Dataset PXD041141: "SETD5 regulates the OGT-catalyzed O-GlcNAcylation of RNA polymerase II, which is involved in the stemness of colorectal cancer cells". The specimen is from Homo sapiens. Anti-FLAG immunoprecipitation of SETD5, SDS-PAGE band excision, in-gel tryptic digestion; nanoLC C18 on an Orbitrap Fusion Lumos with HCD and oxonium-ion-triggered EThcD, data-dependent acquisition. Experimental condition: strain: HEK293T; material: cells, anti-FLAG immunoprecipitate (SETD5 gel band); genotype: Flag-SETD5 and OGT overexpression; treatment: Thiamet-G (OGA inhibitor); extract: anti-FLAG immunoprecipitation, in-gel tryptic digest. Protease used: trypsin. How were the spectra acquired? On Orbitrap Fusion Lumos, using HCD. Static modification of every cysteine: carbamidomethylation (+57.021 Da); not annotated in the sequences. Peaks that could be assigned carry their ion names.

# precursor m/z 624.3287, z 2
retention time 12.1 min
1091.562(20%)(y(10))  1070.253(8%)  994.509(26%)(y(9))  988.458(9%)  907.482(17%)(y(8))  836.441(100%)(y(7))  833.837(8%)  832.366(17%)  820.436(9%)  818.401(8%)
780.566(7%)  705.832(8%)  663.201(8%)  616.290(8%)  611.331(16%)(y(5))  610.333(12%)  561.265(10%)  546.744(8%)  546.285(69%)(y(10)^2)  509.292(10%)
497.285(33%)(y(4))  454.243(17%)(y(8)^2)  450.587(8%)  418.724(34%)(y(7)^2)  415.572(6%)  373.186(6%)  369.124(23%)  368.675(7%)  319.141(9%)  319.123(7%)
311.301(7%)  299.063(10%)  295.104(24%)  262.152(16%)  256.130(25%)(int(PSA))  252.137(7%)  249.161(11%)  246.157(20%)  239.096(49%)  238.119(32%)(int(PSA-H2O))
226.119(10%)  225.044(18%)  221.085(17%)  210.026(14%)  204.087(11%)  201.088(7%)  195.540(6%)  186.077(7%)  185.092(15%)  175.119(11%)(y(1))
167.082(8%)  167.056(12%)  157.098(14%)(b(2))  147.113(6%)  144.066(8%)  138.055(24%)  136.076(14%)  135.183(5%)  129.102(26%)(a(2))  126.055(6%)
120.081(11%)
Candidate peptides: {"GVPSAPQNPPQR": 0.99}
Modified residues: none; Molecular formula: C53H86N18O17; Calculated mass: 1246.6418 Da; Matched intensity: 45%; Bond coverage: 7 of 11; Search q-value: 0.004; From protein: Histone-lysine N-methyltransferase SETD5 (SETD5, Q9C0A6); Residues: 1052-1063; Taxon: Homo sapiens; Observed mass: 1246.643 Da